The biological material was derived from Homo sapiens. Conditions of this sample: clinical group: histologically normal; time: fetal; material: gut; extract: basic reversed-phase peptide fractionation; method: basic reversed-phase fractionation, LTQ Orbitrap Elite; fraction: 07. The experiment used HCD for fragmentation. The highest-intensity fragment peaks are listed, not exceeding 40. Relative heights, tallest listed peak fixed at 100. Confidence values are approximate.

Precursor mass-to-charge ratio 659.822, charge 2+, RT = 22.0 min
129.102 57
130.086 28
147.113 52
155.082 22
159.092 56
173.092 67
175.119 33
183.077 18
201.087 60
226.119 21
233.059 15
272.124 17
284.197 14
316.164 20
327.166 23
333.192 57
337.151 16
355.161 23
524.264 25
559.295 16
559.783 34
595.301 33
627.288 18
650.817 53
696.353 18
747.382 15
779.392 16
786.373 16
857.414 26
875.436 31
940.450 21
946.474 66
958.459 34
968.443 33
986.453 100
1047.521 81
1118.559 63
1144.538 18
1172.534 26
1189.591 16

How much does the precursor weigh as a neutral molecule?
1317.629 Da, from (m/z − 1.00728) × 2.

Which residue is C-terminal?
Lysine [K].

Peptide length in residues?
It has 11 residues.

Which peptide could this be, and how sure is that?
#1 EAATAQREEWK (0.99)

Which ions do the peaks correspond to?
986.453 [b9], 1047.521 [y8], 173.092 [a2], 946.474 [y7], 1118.559 [y9], 201.087 [b2], 333.192 [y2], 129.102 [y1-18], 159.092 [Imm-W], 650.817 [parent-18(2+)], 147.113 [y1], 559.783 [y9(2+)], 958.459 [a9], 595.301 [y10(2+)], 968.443 [b9-18], 875.436 [y6], 130.086 [y1-17], 1172.534 [b10], 857.414 [b8], 524.264 [y8(2+)], 355.161 [b4-18], 316.164 [y2-17], 183.077 [b2-18], 1144.538 [a10], 272.124 [b3], 1189.591 [y10], 747.382 [y5]

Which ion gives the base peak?
Peak m/z 986.453 -> b9: the first 9 residues (EAATAQREE), charge 1+.

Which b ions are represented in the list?
b2, b3, b8, b9 and b10.